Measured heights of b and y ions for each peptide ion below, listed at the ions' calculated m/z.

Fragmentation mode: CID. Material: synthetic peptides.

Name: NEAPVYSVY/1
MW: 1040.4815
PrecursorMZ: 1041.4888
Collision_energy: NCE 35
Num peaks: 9
315.130 40 b3
412.183 60 b4
511.251 90 b5
531.245 30 y4
674.314 320 b6
727.366 749 y6
761.346 250 b7
798.403 280 y7
860.415 999 b8

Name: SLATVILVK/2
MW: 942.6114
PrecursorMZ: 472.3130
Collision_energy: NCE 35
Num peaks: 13
147.113 20 y1
201.123 350 b2
246.181 50 y2
272.160 90 b3
359.265 50 y3
372.255 30 y7^2+
373.208 60 b4
571.418 100 y5
585.361 30 b6
672.465 230 y6
698.445 30 b7
743.503 999 y7
797.513 40 b8

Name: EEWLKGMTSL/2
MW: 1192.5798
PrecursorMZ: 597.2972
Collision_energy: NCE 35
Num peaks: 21
219.134 300 y2
259.092 110 b2
318.673 10 y6^2+
320.182 290 y3
437.710 10 b7^2+
445.172 120 b3
451.222 40 y4
468.255 350 y8^2+
488.234 50 b8^2+
508.244 350 y5
531.750 460 b9^2+
532.776 350 y9^2+
558.256 160 b4
636.339 999 y6
686.351 60 b5
743.372 60 b6
749.423 460 y7
874.413 170 b7
935.502 380 y8
975.460 170 b8
1062.492 100 b9

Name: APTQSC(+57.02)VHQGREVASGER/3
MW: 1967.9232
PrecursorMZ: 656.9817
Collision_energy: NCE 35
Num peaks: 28
270.145 23 b3
398.203 34 b4
448.215 23 y4
452.236 11 y8^2+
480.746 184 y9^2+
485.235 34 b5
519.252 69 y5
544.776 207 y10^2+
611.791 23 b11^2+
613.305 195 y11^2+
618.321 46 y6
645.266 103 b6
662.839 46 y12^2+
676.312 34 b12^2+
725.846 34 b13^2+
742.855 344 y13^2+
744.334 80 b7
747.363 34 y7
761.365 23 b14^2+
786.371 999 y14^2+
804.881 34 b15^2+
833.392 34 b16^2+
850.400 712 y15^2+
881.393 57 b8
897.913 80 b17^2+
900.924 930 y16^2+
949.450 69 y17^2+
1009.452 34 b9

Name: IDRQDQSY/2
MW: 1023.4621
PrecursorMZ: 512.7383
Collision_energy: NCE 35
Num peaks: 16
182.081 380 y1
229.118 60 b2
269.113 639 y2
314.656 20 b5^2+
378.685 100 b6^2+
385.219 120 b3
397.172 130 y3
398.683 90 y6^2+
422.201 569 b7^2+
456.196 30 y7^2+
628.305 350 b5
640.257 50 y5
756.363 999 b6
796.358 150 y6
843.396 569 b7
911.385 60 y7

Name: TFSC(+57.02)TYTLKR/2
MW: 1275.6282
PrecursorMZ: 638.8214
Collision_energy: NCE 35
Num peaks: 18
249.123 110 b2
303.214 50 y2
336.155 30 b3
391.232 20 y6^2+
416.298 80 y3
471.247 120 y7^2+
496.186 20 b4
514.763 999 y8^2+
517.346 180 y4
588.298 190 y9^2+
597.234 30 b5
680.409 190 y5
760.297 10 b6
781.457 270 y6
941.487 190 y7
974.429 10 b8
1028.519 579 y8
1102.524 20 b9

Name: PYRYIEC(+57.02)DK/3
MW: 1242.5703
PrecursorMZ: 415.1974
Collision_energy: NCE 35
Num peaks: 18
147.113 70 y1
209.116 30 b3^2+
261.123 20 b2
262.140 20 y2
276.110 90 y4^2+
290.648 30 b4^2+
347.190 90 b5^2+
417.224 30 b3
422.170 70 y3
491.726 270 b7^2+
549.240 370 b8^2+
551.213 190 y4
573.766 999 y8^2+
580.288 50 b4
664.297 30 y5
693.372 70 b5
822.414 60 b6
827.360 10 y6